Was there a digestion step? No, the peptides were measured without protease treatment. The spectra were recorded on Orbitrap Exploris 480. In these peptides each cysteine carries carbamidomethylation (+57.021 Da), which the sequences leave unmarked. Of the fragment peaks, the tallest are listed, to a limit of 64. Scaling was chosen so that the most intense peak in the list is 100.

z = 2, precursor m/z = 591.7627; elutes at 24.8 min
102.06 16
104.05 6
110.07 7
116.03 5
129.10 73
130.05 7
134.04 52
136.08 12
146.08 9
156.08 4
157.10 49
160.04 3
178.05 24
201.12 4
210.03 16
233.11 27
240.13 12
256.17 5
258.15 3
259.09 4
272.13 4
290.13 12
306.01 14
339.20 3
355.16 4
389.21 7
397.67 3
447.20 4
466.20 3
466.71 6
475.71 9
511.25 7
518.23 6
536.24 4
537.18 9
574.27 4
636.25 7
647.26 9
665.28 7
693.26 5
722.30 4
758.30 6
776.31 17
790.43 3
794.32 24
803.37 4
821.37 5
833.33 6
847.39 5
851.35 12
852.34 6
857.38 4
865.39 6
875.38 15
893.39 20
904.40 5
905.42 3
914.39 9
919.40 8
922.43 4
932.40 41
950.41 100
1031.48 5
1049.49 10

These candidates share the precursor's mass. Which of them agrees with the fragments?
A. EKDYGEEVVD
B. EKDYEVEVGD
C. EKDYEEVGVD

C: EKDYEEVGVD. Matched ions (b and y): 9 for A, 8 for B and 14 for C.

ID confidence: 99%
Fragment matches:
102.06: a1
116.03: y1-H2O
129.10: int(VG-CO)
134.04: y1
136.08: immonium Y
157.10: int(VG)
233.11: y2
240.13: b2-H2O
256.17: int(VGV)
258.15: b2
259.09: int(EE)
272.13: y3-H2O
290.13: y3
355.16: b3-H2O
389.21: y4
397.67: b6^2+
447.20: b7^2+
466.71: b8-H2O^2+
475.71: b8^2+
518.23: b4-H2O
536.24: b4
537.18: int(DYEE)
647.26: b5-H2O
665.28: b5
776.31: b6-H2O
794.32: b6
875.38: b7-H2O
893.39: b7
932.40: b8-H2O
950.41: b8
1031.48: b9-H2O
1049.49: b9